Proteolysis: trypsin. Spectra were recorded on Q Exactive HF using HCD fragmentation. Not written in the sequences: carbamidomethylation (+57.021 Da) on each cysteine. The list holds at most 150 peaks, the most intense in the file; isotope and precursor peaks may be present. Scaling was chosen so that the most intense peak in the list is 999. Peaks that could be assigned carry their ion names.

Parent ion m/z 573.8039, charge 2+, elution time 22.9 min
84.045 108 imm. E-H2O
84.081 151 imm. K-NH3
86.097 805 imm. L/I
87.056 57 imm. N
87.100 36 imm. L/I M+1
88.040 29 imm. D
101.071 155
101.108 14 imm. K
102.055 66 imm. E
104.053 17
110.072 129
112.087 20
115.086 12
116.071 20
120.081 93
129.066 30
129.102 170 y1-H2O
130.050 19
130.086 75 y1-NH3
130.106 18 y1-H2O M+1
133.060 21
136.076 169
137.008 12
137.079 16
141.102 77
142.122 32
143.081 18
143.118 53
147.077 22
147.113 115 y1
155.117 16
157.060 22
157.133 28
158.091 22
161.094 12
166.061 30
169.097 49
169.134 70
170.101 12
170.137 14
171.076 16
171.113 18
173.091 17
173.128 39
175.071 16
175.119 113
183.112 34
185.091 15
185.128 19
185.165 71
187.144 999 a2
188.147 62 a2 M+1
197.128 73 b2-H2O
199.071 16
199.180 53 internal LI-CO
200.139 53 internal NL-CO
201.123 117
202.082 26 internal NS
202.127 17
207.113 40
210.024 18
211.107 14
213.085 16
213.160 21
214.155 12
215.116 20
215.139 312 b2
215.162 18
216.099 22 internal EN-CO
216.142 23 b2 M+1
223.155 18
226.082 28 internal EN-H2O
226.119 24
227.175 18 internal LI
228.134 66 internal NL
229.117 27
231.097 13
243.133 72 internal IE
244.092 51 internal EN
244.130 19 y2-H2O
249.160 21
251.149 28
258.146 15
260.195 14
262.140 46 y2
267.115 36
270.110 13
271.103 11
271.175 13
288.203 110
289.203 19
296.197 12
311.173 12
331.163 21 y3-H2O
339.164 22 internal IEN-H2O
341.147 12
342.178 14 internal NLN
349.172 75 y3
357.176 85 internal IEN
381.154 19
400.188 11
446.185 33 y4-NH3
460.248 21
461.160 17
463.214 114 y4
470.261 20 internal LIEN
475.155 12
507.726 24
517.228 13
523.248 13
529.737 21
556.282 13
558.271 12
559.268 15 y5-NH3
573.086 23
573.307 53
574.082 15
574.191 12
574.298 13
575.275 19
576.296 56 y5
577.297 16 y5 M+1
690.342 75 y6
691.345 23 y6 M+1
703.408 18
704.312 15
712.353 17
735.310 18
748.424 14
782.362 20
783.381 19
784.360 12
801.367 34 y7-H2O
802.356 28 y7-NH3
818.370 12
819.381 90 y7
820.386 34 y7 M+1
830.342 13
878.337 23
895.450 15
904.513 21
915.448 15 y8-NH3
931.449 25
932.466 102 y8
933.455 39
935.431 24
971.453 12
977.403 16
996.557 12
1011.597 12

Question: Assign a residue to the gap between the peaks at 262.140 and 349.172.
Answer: It works out to 87.032, which fits serine (S) (residue mass 87.032).

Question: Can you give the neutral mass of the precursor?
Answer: Taking the proton mass 1.00728 off the m/z and then multiplying by 2 gives 1145.593 Da.

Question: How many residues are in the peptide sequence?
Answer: It has 10 residues.

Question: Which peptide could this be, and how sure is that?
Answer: TLIENLNSDK, probability 0.99

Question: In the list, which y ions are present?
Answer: y1, y2, y3, y4, y5, y6, y7 and y8.

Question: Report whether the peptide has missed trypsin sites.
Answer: Missed cleavages: none.

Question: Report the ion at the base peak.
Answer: Ion: a2. m/z: 187.144. Corresponds to the first 2 residues (TL), charge 1+, minus CO.

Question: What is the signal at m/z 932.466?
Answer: The peak at m/z 932.466 comes from y8, that is, the last 8 residues (IENLNSDK), charge 1+.